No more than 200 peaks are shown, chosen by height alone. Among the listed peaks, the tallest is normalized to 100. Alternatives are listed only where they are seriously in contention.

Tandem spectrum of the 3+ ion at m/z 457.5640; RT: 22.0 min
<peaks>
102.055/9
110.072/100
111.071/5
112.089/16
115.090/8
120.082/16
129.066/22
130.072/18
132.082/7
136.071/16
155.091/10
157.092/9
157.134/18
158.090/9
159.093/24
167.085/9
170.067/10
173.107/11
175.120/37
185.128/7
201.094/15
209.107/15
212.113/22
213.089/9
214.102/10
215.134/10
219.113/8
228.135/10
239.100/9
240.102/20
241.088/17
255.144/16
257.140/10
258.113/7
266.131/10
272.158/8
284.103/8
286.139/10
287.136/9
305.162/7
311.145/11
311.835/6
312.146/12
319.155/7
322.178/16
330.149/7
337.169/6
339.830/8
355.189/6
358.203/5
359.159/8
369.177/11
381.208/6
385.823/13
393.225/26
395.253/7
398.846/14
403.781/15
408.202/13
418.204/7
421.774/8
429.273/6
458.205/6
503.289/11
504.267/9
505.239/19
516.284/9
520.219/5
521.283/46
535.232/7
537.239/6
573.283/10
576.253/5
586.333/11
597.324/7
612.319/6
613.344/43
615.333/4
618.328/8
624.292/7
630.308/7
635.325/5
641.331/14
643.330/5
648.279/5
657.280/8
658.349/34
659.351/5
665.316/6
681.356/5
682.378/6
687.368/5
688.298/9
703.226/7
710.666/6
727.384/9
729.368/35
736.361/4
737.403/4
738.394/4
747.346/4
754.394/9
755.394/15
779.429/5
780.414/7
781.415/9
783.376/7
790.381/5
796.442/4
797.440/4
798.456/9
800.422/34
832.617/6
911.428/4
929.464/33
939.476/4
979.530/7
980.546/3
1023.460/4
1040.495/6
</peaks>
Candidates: {"LAEQEAAHQAFR": 0.99}
Modified residues: none
Formula: C59H91N19O19
Precursor mass error: -2.7 ppm
Explained intensity: 34%
Cleavages seen: 8 of 11
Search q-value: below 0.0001
Protein match: Ribonuclease 3 (rnc, Q8NNV6)
Position in protein: 229-240
Species: Corynebacterium glutamicum
Fragment assignments: 175.120 = y(1), 393.225 = y(3), 521.283 = y(4), 658.349 = y(5), 729.368 = y(6), 800.422 = y(7), 929.464 = y(8), 185.128 = b(2), 158.090 = y(1)-NH3, 305.162 = y(2)-NH3, 504.267 = y(4)-NH3, 783.376 = y(7)-NH3, 1040.495 = y(9)-NH3, 624.292 = b(6)-H2O, 157.134 = a(2), 408.202 = internal AAHQ, 102.055 = immonium E, 110.072 = immonium H, 112.089 = immonium R-NH3, 120.082 = immonium F, 659.351 = y(5) iso1

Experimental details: In terms of species, the sample is from Corynebacterium glutamicum ATCC 13032. Sample conditions: strain: ATCC 13032; genotype: wild type; material: cells; medium: glucose minimal medium; time: late exponential phase; treatment: regular iron; dose: 36 µM iron. Digestion was done with trypsin. Recorded on TripleTOF 6600.